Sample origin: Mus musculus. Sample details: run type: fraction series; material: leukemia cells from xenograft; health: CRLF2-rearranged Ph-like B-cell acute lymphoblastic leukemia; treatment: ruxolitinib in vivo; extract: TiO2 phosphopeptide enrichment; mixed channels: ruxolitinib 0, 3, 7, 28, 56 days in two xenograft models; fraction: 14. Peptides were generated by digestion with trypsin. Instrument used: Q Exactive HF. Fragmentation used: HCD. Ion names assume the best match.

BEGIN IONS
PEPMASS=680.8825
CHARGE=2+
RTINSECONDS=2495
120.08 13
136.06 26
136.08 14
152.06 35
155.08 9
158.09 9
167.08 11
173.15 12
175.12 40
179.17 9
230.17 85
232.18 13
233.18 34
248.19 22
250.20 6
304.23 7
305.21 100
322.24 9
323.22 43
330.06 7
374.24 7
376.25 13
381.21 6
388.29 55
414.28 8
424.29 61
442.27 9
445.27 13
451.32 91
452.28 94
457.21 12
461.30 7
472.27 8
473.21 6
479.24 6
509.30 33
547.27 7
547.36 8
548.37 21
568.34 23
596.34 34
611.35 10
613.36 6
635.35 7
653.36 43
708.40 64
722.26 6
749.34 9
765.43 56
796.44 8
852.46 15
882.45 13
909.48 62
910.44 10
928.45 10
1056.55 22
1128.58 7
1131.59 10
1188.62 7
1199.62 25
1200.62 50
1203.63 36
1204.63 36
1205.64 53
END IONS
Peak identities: 120.08 immonium F | 305.21 tag ion | 424.29 a1 | 451.32 y1 | 452.28 b1 | 509.30 b2 | 568.34 a3 | 596.34 b3 | 611.35 y2 | 635.35 b4-18 | 653.36 b4 | 708.40 y3 | 765.43 y4 | 852.46 y5 | 882.45 a6 | 909.48 y6 | 910.44 b6
Peptide call: (+304.21)-FGSGPC(+57.02)K(+304.21)
Assignment confidence: firm
Mods: a TMTpro tag on the N-terminus, carbamidomethylation on C6 and a TMTpro tag on K7
Calculated mass: 1359.7466 Da
Bonds covered: 6 of 6
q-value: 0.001
From protein: Adipocyte plasma membrane-associated protein (Apmap, Q9D7N9)
Protein positions: 134-140
Species: Mus musculus
Neutral mass: 1359.750 Da
Residues the ladder does not order: none